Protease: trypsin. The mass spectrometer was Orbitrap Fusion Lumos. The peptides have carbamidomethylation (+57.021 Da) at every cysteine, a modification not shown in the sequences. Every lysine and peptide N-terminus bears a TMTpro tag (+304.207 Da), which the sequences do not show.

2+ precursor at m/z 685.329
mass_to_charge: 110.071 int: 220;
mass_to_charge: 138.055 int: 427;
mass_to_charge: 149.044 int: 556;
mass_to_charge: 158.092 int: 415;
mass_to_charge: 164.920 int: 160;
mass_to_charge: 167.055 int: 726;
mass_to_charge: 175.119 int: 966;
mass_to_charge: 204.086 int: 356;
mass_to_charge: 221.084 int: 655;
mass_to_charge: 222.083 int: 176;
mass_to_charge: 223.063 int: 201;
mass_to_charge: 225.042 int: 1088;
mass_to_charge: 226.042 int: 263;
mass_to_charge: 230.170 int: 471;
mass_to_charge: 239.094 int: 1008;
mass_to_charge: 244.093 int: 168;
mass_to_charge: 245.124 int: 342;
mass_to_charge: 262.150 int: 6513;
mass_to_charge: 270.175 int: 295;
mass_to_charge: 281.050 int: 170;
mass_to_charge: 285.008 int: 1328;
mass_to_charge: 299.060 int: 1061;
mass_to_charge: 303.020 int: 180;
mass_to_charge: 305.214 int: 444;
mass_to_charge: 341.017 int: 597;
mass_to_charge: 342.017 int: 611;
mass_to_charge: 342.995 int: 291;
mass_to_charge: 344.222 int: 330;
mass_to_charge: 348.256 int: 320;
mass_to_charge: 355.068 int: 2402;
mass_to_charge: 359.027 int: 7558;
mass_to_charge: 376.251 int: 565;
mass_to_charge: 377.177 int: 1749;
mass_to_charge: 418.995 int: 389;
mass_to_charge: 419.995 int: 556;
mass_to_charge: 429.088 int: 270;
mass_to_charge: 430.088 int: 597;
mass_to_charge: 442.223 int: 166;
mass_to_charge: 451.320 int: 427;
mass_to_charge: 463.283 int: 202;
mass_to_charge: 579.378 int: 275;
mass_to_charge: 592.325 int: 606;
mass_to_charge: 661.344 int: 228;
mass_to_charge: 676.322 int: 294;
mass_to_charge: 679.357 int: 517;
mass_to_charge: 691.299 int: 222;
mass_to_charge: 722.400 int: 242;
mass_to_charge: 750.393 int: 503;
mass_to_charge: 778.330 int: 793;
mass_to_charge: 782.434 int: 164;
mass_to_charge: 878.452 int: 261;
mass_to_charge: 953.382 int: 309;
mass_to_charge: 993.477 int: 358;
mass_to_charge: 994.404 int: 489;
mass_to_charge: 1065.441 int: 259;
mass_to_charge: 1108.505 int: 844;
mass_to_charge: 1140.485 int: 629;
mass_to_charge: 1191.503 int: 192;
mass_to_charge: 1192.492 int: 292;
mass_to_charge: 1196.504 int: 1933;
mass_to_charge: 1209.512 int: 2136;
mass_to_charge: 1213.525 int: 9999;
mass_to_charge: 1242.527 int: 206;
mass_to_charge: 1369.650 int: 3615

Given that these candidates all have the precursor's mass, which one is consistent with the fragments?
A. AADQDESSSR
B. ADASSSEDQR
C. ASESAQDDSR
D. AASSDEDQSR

Best fit: C
b and y ions with a match: 5 for A, 3 for B, 14 for C and 5 for D.

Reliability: 99%
Peak annotations:
mz,ion
158.092,y1-NH3
175.119,y1
245.124,y2-NH3
262.150,y2
305.214,tag ion
348.256,a1
376.251,b1
377.177,y3
463.283,b2
592.325,b3
661.344,b4-H2O
676.322,parent-H2O 2+
679.357,b4
691.299,y6
722.400,a5
750.393,b5
778.330,y7
878.452,b6
993.477,b7
994.404,y9
1108.505,b8
1369.650,parent